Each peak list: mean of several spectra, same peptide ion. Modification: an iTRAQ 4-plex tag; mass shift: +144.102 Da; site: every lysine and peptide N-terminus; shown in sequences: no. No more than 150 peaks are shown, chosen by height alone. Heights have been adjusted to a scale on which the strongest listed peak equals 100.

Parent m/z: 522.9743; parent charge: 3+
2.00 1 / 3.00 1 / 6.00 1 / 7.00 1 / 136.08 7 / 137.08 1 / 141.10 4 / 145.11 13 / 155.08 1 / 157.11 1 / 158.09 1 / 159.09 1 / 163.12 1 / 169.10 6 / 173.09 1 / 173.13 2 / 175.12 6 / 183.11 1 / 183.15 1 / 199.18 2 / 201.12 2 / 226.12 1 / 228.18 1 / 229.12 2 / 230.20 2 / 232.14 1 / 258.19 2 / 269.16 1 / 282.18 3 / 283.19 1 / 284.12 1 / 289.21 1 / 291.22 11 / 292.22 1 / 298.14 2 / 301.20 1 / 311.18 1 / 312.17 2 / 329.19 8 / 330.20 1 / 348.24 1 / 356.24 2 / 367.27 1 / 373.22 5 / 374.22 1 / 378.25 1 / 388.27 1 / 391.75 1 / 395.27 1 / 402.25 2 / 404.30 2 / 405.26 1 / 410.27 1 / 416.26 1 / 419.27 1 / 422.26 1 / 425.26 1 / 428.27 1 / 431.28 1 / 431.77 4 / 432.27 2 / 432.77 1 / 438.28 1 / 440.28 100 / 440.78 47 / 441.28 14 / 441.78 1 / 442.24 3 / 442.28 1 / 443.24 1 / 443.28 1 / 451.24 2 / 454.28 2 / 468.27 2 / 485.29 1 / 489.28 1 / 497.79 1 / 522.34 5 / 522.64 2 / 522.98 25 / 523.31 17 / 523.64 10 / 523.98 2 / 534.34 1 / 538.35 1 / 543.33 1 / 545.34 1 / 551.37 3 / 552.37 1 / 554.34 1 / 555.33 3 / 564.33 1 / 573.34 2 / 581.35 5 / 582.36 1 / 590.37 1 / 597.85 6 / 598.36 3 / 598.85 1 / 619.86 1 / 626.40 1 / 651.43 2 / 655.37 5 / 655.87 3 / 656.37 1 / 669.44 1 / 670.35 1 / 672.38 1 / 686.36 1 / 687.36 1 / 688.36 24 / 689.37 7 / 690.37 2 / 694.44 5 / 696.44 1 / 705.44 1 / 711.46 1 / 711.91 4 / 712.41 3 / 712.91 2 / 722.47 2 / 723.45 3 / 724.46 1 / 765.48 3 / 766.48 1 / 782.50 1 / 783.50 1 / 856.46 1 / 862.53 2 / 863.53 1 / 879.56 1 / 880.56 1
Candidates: {"IDSLDPALIRPGR": 0.99}
Matched intensity: 82%; Bond coverage: 11 of 12; Residues the ladder does not order: none
Assignments: internal PA-CO (141.10); tag ion (145.11); internal PG (155.08); y1-H2O (157.11); y1-NH3 (158.09); internal PA (169.10); internal SL-CO (173.13); y1 (175.12); internal SL-H2O (183.11); internal SL (201.12); internal LD (229.12); a1 (230.20); y2 (232.14); b1 (258.19); internal PAL (282.18); internal PAL M+1 (283.19); internal DPA (284.12); y3-H2O (311.18); y3-NH3 (312.17); y3 (329.19); y3 M+1 (330.20); y6++ (356.24); b2 (373.22); b2 M+1 (374.22); y7++ (391.75); internal PALI (395.27); y8-NH3++ (431.77); y8-NH3++ M+1 (432.27); y8-NH3++ M+2 (432.77); y8++ (440.28); y8++ M+1 (440.78); y8++ M+2 (441.28); y8++ M+3 (441.78); b3-H2O (442.24); b3-H2O M+1 (443.24); y4-NH3 (468.27); y4 (485.29); y9-NH3++ (489.28); y9++ (497.79); prec+++ (522.98); prec+++ M+1 (523.31); prec+++ M+2 (523.64); prec+++ M+3 (523.98); a4 (545.34); internal PALIR (551.37); internal PALIR M+1 (552.37); y10++ (554.34); b4-H2O (555.33); b4 (573.34); y5-NH3 (581.35); y5-NH3 M+1 (582.36); y11++ (597.85); y11++ M+1 (598.36); y11++ M+2 (598.85); b10++ (619.86); y12++ (655.37); y12++ M+1 (655.87); y12++ M+2 (656.37); b5-H2O (670.35); b5 (688.36); b5 M+1 (689.37); b5 M+2 (690.37); y6-NH3 (694.44); y6 (711.46); y7-NH3 (765.48); y7-NH3 M+1 (766.48); y7 (782.50); y7 M+1 (783.50); b7 (856.46); y8-NH3 (862.53); y8-NH3 M+1 (863.53); y8 (879.56); y8 M+1 (880.56)

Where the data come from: The sample under study is from Plasmodium falciparum. Which fragmentation method? HCD.